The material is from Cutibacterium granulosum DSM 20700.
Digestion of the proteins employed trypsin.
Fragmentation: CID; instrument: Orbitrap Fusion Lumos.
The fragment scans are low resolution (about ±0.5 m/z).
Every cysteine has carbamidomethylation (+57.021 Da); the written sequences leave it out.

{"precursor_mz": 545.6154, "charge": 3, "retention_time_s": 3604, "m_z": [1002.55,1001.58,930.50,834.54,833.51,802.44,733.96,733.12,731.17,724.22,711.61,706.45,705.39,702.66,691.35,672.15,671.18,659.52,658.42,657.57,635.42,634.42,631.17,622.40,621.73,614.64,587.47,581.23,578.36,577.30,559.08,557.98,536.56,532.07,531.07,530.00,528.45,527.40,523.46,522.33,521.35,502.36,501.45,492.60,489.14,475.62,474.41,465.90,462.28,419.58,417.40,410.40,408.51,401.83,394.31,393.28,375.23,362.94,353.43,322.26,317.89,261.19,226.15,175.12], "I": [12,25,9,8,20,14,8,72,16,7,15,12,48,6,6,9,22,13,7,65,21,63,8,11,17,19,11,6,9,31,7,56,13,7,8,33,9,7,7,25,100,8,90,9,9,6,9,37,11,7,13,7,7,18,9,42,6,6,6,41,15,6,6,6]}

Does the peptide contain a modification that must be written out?
No, none.

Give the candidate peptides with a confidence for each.
VAFGSDPQQALQAFR
Confidence in the match: 0.99
Not ruled out: none in contention

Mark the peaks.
{"y4": 521.35, "b10++": 501.45, "y13++": 733.12, "b13++": 657.57, "y5": 634.42, "b11++": 557.98, "y6": 705.39, "y3": 393.28, "y2": 322.26, "b9++": 465.90, "y9++": 530.00, "b6": 577.30, "b10": 1001.58, "y4 iso1": 522.33, "y5 iso1": 635.42, "y7": 833.51, "b8++": 401.83, "b12++ or y11-H2O++": 621.73, "b14++": 731.17, "y5++": 317.89, "b8": 802.44, "y12++": 659.52, "y7++": 417.40, "y6 iso1": 706.45, "b10 iso1": 1002.55, "y10++": 587.47, "b5": 462.28, "b9": 930.50, "y3 iso1": 394.31, "b6 iso1": 578.36, "y11++": 631.17, "y7 iso1": 834.54, "y1": 175.12, "y6++": 353.43, "y4++": 261.19}

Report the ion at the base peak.
The peak at m/z 521.35 is y4: the last 4 residues (QAFR), charge 1+.

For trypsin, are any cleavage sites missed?
No, none.

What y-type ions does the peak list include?
y1, y2, y3, y4, y5, y6, y7, y9, y10, y11, y12 and y13.